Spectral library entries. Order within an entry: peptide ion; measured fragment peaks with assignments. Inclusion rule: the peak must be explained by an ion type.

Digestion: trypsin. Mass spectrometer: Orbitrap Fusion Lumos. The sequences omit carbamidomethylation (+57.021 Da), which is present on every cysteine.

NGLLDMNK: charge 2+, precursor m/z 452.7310
<peaks>
Peak: 129.102 / 36 [y1-H2O]
Peak: 130.086 / 10 [y1-NH3]
Peak: 144.077 / 24 [a2]
Peak: 147.113 / 24 [y1]
Peak: 172.071 / 50 [b2]
Peak: 244.129 / 15 [y2-NH3]
Peak: 261.155 / 43 [y2]
Peak: 268.128 / 13 [b3-NH3]
Peak: 285.155 / 35 [b3]
Peak: 392.196 / 44 [y3]
Peak: 507.222 / 65 [y4]
Peak: 620.306 / 100 [y5]
Peak: 733.390 / 12 [y6]
Peak: 790.409 / 20 [y7]
</peaks>
Reliability: 0.99

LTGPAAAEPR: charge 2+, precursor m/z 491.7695
<peaks>
Peak: 127.086 / 13 [internal GP-CO]
Peak: 141.102 / 11 [internal PA-CO]
Peak: 155.081 / 13 [internal GP]
Peak: 169.097 / 9 [internal PA]
Peak: 175.119 / 14 [y1]
Peak: 187.144 / 25 [a2]
Peak: 197.128 / 8 [b2-H2O]
Peak: 215.139 / 12 [b2]
Peak: 226.118 / 17 [internal GPA]
Peak: 272.171 / 50 [y2]
Peak: 297.155 / 6 [internal GPAA]
Peak: 401.213 / 7 [y3]
Peak: 472.251 / 44 [y4]
Peak: 543.287 / 58 [y5]
Peak: 614.324 / 52 [y6]
Peak: 768.398 / 100 [y8]
Peak: 869.450 / 26 [y9]
</peaks>
Reliability: 0.99

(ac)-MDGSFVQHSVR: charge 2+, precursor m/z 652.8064
<peaks>
Peak: 104.053 / 21 [imm(M)]
Peak: 110.071 / 14 [imm(H)]
Peak: 120.081 / 21 [imm(F)]
Peak: 146.063 / 43 [a1]
Peak: 174.058 / 36 [b1]
Peak: 175.119 / 32 [y1]
Peak: 242.076 / 21 [internal DGS-H2O]
Peak: 260.087 / 11 [internal DGS]
Peak: 274.187 / 7 [y2]
Peak: 289.084 / 46 [b2]
Peak: 304.666 / 6 [y5-H2O^2+]
Peak: 346.106 / 32 [b3]
Peak: 361.219 / 40 [y3]
Peak: 363.206 / 7 [y6^2+]
Peak: 415.127 / 61 [b4-H2O]
Peak: 433.141 / 28 [b4]
Peak: 480.256 / 22 [y8^2+]
Peak: 498.278 / 66 [y4]
Peak: 562.194 / 24 [b5-H2O]
Peak: 626.335 / 100 [y5]
Peak: 725.404 / 81 [y6]
Peak: 872.473 / 100 [y7]
Peak: 959.502 / 38 [y8]
Peak: 1016.520 / 79 [y9]
Peak: 1131.549 / 85 [y10]
</peaks>
Reliability: 0.99

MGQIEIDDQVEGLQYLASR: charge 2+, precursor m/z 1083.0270
<peaks>
Peak: 101.071 / 35 [imm(Q)]
Peak: 104.052 / 9 [imm(M)]
Peak: 175.119 / 28 [y1]
Peak: 186.087 / 18 [internal GQ]
Peak: 189.069 / 9 [b2]
Peak: 243.133 / 14 [internal IE]
Peak: 262.151 / 11 [y2]
Peak: 289.131 / 11 [a3]
Peak: 299.170 / 11 [internal GQI]
Peak: 317.127 / 100 [b3]
Peak: 333.187 / 26 [y3]
Peak: 402.217 / 9 [a4]
Peak: 428.213 / 10 [internal GQIE]
Peak: 430.213 / 15 [b4]
Peak: 446.269 / 20 [y4]
Peak: 559.253 / 20 [b5]
Peak: 609.333 / 26 [y5]
Peak: 737.388 / 26 [y6]
Peak: 850.477 / 12 [y7]
Peak: 907.497 / 72 [y8]
Peak: 1036.537 / 82 [y9]
Peak: 1135.608 / 50 [y10]
Peak: 1246.649 / 21 [y11-NH3]
Peak: 1263.666 / 51 [y11]
Peak: 1378.687 / 51 [y12]
Peak: 1493.714 / 87 [y13]
Peak: 1606.809 / 61 [y14]
Peak: 1735.848 / 37 [y15]
</peaks>
Reliability: 0.99